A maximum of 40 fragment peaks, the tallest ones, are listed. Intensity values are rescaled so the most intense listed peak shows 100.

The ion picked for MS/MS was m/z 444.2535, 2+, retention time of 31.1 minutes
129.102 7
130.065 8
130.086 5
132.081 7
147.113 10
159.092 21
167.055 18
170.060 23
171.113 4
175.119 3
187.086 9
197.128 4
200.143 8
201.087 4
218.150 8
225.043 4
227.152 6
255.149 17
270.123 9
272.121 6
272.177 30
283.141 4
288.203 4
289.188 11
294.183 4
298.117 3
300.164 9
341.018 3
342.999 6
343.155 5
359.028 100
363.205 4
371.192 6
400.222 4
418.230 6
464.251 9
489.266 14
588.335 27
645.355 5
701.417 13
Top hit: WIVAEAAK (confidence 0.99)
Mods: none
Calculated monoisotopic mass: 886.4913 Da
Mass error: +1.3 ppm
Explained intensity: 36%
Cleavages seen: 7 of 7
Neutral mass: 886.492 Da
Residues the ladder does not order: none
Marked peaks: a2 at 272.177; y6 at 588.335; W immonium at 159.092; y5 at 489.266; y7 at 701.417; y3 at 289.188; y1 at 147.113; y2 at 218.150; y1-H2O at 129.102; int VAEA at 371.192; y4 at 418.230; y1-NH3 at 130.086; y4-H2O at 400.222

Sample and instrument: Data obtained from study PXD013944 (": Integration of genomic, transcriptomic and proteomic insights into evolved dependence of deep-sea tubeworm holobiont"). Trophosome proteins extracted, separated by SDS-PAGE, in-gel trypsin digested; LC-MS/MS on LTQ Orbitrap; Mascot search against host and symbiont databases, emPAI quantitation. Experimental condition: organism: Paraescarpia echinospica with endosymbiont; material: trophosome; setting: deep-sea cold seep. Peptides were produced with trypsin as the protease. Which instrument? LTQ Orbitrap.